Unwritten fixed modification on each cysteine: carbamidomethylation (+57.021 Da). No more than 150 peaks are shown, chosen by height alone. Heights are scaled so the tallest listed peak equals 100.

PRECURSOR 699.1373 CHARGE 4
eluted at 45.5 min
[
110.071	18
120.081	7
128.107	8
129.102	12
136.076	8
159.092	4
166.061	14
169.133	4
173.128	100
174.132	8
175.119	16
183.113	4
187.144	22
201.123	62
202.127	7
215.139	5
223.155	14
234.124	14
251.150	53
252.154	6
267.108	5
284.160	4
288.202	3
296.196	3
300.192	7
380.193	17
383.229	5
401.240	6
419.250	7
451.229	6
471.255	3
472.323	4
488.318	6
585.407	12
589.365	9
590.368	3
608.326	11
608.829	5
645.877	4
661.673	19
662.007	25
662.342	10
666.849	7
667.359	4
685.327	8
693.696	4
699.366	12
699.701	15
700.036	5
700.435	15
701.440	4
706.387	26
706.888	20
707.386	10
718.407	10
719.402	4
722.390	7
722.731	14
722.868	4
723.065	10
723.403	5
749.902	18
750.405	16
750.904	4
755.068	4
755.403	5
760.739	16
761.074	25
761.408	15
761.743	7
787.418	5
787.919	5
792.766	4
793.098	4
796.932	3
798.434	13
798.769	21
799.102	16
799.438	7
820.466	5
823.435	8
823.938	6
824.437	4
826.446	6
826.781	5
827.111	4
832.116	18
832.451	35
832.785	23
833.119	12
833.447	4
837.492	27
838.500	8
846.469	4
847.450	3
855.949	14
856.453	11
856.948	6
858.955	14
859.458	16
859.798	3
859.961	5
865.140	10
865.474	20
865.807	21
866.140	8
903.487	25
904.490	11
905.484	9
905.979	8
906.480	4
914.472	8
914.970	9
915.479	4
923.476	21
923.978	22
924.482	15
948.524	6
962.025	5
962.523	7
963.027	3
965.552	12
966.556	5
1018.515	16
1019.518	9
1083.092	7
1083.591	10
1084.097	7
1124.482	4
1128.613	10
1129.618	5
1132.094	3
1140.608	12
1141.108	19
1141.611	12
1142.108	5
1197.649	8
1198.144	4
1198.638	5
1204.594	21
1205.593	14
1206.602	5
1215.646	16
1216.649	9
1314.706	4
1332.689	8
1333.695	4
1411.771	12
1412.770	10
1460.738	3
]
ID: SIVTLDGGKLVHLQKWDGQETTLVR, high, 99%
PTMs: none | Error: +0.6 ppm | Neutral mass: 2792.520 Da | Residues the ladder does not order: S1-I2, G7-K9, L10-V11, T22-V24
Peak labels: a2 = 173.128; b2 = 201.123; int. HL = 251.150; y22^3+ iso1 = 832.451; y20^3+ iso1 = 761.074; y8 = 903.487; y22^3+ iso2 = 832.785; int. TL-CO = 187.144; y23^3+ iso2 = 865.807; y10 = 1204.594; y21^3+ iso1 = 798.769; y23^3+ iso1 = 865.474; y20^2+ iso1 = 1141.108; imm H = 110.071; y22^3+ = 832.116; y9 = 1018.515; y1 = 175.119; y20^3+ = 760.739; y21^3+ iso2 = 799.102; y20^3+ iso2 = 761.408; y14^2+ = 855.949; int. HL-CO = 223.155; y10 iso1 = 1205.593; y21^3+ = 798.434; y20^2+ = 1140.608; y22^3+ iso3 = 833.119; y20^2+ iso2 = 1141.611; y14^2+ iso1 = 856.453; y8 iso1 = 904.490; y19^2+ iso1 = 1083.591; y6 = 718.407; y23^3+ = 865.140; y5 = 589.365; y9 iso1 = 1019.518; y11 = 1332.689; y23^3+ iso3 = 866.140; a2 iso1 = 174.132; y19^2+ iso2 = 1084.097; b3 = 300.192; y21^3+ iso3 = 799.438; b2 iso1 = 202.127; y19^2+ = 1083.092; y16^2+ iso1 = 962.523; y11^2+ = 666.849; y20^3+ iso3 = 761.743; y14^2+ iso2 = 856.948; y4 = 488.318; b4 = 401.240; int. HL iso1 = 252.154; y16^2+ = 962.025; y10 iso2 = 1206.602; y20^2+ iso3 = 1142.108; b4-H2O = 383.229; int. TL = 215.139; y13^2+ iso1 = 787.919; y13^2+ = 787.418; y11 iso1 = 1333.695; y7 = 846.469; b2-H2O = 183.113; imm W = 159.092; y12 = 1460.738; y16^2+ iso2 = 963.027; y5 iso1 = 590.368; y20-NH3^2+ = 1132.094

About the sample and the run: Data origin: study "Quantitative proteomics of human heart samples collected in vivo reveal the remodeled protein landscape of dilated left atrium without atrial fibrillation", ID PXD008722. In terms of species, the sample is from Homo sapiens. Experimental condition: material: right atrium biopsy; clinical group: mitral valve regurgitation; fraction: 5. enzyme=trypsin. Fragmentation was carried out by HCD, with Q Exactive as the instrument.